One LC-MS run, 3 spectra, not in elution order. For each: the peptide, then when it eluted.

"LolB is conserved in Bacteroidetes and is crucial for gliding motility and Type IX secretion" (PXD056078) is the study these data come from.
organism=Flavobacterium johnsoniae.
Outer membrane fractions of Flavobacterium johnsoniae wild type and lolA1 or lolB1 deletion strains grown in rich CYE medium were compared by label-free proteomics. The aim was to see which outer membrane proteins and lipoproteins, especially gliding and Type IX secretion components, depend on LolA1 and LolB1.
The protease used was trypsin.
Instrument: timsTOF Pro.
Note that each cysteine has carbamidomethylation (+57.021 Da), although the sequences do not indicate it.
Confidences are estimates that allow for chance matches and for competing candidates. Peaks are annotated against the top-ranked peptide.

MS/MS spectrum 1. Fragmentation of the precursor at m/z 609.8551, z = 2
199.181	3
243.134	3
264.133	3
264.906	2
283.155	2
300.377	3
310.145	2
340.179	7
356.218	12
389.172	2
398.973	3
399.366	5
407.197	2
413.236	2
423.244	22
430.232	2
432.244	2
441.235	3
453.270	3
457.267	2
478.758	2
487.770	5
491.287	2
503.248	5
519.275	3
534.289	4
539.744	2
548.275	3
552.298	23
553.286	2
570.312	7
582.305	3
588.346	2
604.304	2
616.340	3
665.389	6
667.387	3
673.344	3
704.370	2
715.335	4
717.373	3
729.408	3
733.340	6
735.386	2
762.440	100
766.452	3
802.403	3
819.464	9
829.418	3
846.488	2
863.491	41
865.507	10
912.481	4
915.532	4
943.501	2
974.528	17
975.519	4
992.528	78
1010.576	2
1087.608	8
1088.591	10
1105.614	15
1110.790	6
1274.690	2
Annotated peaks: 552.298 [y4], 665.389 [y5], 762.440 [y6], 863.491 [y7], 432.244 [y7++], 992.528 [y8], 1105.614 [y9], 356.218 [b3], 457.267 [b4], 534.289 [y4-H2O], 423.244 [y7-H2O++], 974.528 [y8-H2O], 975.519 [y8-NH3], 487.770 [y8-H2O++], 1087.608 [y9-H2O], 1088.591 [y9-NH3], 199.181 [a2], 243.134 [internal-LE], 441.235 [internal-LETP], 503.248 [internal-PIEY]
Peptide matches:
#1 LLETPIEYLK 99%
Elution time: 43.8 minutes

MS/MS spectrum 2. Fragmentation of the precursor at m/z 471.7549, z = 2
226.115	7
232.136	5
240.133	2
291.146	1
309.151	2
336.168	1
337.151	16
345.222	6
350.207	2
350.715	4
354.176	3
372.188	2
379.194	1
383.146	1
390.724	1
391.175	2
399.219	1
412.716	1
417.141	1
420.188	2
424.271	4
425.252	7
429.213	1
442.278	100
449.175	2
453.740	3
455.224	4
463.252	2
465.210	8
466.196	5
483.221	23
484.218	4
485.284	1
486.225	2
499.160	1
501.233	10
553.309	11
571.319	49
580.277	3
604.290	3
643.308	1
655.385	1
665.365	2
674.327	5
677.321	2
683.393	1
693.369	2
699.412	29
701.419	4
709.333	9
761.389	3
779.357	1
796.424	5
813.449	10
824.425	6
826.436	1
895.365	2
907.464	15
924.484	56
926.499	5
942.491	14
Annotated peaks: 232.136 [y2], 345.222 [y3], 442.278 [y4], 571.319 [y5], 699.412 [y6], 350.207 [y6++], 813.449 [y7], 372.188 [b3], 501.233 [b4], 425.252 [y4-NH3], 553.309 [y5-H2O], 796.424 [y7-NH3], 354.176 [b3-H2O], 483.221 [b4-H2O], 580.277 [b5-H2O], 693.369 [b6-H2O], 942.491 [parent]
Peptide matches:
#1 ENKEPIGR 99%
Elution time: 8.1 minutes

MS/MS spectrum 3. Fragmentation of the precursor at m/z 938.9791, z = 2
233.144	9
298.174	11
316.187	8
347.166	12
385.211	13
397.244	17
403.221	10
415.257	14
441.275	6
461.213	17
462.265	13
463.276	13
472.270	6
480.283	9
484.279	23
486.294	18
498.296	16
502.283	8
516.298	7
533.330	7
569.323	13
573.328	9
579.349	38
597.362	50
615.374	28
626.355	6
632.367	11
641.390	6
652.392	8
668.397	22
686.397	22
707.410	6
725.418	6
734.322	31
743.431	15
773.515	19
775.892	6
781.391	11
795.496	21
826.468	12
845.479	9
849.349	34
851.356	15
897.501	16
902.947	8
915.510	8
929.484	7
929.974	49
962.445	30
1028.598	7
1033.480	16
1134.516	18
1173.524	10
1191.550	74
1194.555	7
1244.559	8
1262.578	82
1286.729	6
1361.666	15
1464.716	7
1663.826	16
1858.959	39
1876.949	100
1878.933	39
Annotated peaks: 347.166 [y3], 461.213 [y4], 734.322 [y6], 849.349 [y7], 962.445 [y8], 1033.480 [y9], 1134.516 [y10], 1191.550 [y11], 1262.578 [y12], 1361.666 [y13], 781.391 [y15++], 316.187 [b3], 415.257 [b4], 516.298 [b5], 615.374 [b6], 686.397 [b7], 743.431 [b8], 915.510 [b10], 1028.598 [b11], 1173.524 [y11-H2O], 1244.559 [y12-H2O], 298.174 [b3-H2O], 397.244 [b4-H2O], 498.296 [b5-H2O], 597.362 [b6-H2O], 668.397 [b7-H2O], 725.418 [b8-H2O], 826.468 [b9-H2O], 897.501 [b10-H2O], 929.974 [parent-H2O++], 1876.949 [parent], 403.221 [internal-TTVT]
Peptide matches:
#1 ITTVTVAGTAIDCLNN[+0.9840]GR 85%
Elution time: 38.1 minutes